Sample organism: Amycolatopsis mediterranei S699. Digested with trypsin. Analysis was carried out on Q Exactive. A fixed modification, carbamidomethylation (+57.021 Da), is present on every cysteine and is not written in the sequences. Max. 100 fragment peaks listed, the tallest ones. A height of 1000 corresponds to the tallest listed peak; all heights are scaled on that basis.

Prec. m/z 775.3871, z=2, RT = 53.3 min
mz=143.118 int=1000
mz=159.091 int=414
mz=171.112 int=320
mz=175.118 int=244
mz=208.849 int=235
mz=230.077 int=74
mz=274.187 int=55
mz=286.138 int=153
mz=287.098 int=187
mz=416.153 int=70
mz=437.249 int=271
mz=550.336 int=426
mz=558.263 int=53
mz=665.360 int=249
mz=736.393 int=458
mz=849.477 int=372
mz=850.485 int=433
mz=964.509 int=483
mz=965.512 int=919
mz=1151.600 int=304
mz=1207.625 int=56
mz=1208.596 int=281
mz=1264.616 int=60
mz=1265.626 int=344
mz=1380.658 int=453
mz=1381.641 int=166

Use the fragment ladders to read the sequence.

The precursor sits at m/z 775.3871 with charge 2+, so the neutral mass is 1548.760 Da.

We read the y series from the C-terminus, starting from water plus a proton (19.018):
y1 175.118: +156.100 = R
y2 274.187: +99.069 = V
y3 437.249: +163.062 = Y
y4 550.336: +113.087 = L/I
y5 665.360: +115.024 = D
y6 736.393: +71.033 = A
y7 849.477: +113.084 = L/I
y8 964.509: +115.032 = D
y 1264.616: +300.107 = a gap that could be H + Y, or N + W
Step from the final y ion to the whole peptide (MH+): 285.15 = a gap that could be E + R, or V + W

b-ion series, N-terminus onward, starting at 1.007 (a proton):
b2 171.112: +170.105 = a gap that could be A + V, or G + L/I
b3 286.138: +115.026 = D

Putting the steps together: [170.105 Da]D[300.107 Da]DLADLYVR. This is not a full sequence. L is written for L/I.

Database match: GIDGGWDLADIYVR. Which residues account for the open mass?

- GI: calculated 170.106, observed 170.105
- GGW: calculated 300.122, observed 300.107
Whole peptide: calculated 1548.757 Da, measured 1548.760.

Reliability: 99%
Ions assigned:
a2 143.118
Imm-W 159.091
b2 171.112
y1 175.118
int(DGG) 230.077
y2 274.187
b3 286.138
int(DGGW) 416.153
y3 437.249
y4 550.336
y5 665.360
y6 736.393
y7 849.477
y8 964.509
y11 1264.616